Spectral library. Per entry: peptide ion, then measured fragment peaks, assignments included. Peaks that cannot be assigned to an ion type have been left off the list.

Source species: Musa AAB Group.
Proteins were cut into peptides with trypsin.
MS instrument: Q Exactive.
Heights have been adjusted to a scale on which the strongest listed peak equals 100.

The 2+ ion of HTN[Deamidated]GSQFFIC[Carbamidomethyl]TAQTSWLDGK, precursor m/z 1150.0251
159.091:26% imm W
239.113:100% b2
319.161:92% y3
336.130:12% b3-H2O
354.140:82% b3
432.245:64% y4
618.328:41% y5
626.250:22% b6
705.355:49% y6
773.332:33% b7
806.410:37% y7
920.398:51% b8
1005.502:37% y9
1015.450:10% b9-H2O
1033.472:71% b9
1106.536:27% y10
1141.017:97% precursor-H2O++
1193.490:22% b10
1266.575:56% y11
1294.551:11% b11
1347.585:11% b12-H2O
1365.582:25% b12
1379.667:42% y12
1493.655:20% b13
1526.703:30% y13
1673.770:19% y14
1674.787:21% y14 iso1
1945.916:37% y17
2060.926:31% y18
2061.933:50% y18 iso1
2095.878:27% b18
Confidence in the match: secure, 99%